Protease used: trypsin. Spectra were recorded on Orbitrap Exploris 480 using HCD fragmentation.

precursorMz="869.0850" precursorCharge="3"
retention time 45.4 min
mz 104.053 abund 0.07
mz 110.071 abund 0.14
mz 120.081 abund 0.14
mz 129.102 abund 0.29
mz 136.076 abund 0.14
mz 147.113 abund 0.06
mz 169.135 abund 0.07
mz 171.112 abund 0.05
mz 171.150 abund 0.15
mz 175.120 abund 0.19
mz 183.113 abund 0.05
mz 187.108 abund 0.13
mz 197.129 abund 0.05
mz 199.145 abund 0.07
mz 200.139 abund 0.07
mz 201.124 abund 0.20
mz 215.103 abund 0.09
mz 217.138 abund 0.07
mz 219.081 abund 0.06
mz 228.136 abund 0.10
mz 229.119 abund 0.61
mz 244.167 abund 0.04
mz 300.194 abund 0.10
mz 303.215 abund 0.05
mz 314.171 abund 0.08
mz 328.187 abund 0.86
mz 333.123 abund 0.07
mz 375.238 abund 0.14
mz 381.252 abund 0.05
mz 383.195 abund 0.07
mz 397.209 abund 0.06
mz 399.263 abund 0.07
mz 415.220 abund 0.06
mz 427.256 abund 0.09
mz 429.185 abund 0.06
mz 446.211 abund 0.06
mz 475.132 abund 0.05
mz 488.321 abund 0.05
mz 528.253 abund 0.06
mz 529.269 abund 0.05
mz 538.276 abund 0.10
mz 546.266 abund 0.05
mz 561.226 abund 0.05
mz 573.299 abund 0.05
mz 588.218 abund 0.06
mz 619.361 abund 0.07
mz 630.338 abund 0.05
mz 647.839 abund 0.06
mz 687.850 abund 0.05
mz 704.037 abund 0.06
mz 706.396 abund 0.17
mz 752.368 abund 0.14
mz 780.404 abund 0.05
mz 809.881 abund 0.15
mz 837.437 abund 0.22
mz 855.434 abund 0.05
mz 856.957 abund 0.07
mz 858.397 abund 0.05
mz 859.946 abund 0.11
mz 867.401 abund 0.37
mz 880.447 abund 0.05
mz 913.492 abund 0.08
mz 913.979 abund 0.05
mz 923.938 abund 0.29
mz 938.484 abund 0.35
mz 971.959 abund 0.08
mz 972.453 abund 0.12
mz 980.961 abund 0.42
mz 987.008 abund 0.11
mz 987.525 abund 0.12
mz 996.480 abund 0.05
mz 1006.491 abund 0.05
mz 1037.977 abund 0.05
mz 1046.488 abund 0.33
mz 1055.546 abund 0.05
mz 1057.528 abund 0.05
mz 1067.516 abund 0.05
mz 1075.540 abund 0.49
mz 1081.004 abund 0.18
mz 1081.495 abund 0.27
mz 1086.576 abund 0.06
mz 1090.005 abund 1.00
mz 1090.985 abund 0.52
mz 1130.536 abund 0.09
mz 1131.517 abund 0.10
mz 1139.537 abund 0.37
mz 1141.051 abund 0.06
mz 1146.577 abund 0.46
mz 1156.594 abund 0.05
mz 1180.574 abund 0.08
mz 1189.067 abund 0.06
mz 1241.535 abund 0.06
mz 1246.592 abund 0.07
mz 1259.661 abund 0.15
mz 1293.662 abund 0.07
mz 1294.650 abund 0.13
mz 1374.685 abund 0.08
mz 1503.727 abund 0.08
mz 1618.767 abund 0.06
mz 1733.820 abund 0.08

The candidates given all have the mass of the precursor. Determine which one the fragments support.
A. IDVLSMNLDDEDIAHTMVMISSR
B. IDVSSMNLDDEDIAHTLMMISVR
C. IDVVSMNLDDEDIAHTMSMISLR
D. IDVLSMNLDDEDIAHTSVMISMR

The answer is IDVVSMNLDDEDIAHTMSMISLR, option C.

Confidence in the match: high
What each peak is:
175.120 y1 +R
375.238 y3 +SL
488.321 y4 +I
619.361 y5 +M
706.396 y6 +S
837.437 y7 +M
938.484 y8 +T
1075.540 y9 +H
538.276 y9++
1146.577 y10 +A
1259.661 y11 +I
630.338 y11++
1374.685 y12 +D
687.850 y12++
1503.727 y13 +E
752.368 y13++
1618.767 y14 +D
809.881 y14++
867.401 y15++ +D
923.938 y16++ +L
980.961 y17++ +N
1046.488 y18++ +M
1090.005 y19++ +S
1139.537 y20++ +V
1189.067 y21++ +V
1246.592 y22++ +D
229.119 b2 +ID
328.187 b3 +V
427.256 b4 +V
1057.528 y9-H2O
529.269 y9-H2O++
858.397 y15-H2O++
971.959 y17-H2O++
972.453 y17-NH3++
1037.977 y18-NH3++
1081.004 y19-H2O++
1081.495 y19-NH3++
1130.536 y20-H2O++
855.434 b8-NH3
201.124 a2
300.194 a3
399.263 a4
171.150 int VV-CO
187.108 int VS
199.145 int VV
200.139 int NL-CO
215.103 int DV
219.081 int SM
228.136 int NL
314.171 int DVV
333.123 int SMN
446.211 int SMNL
475.132 int DDED
104.053 Imm-M
110.071 Imm-H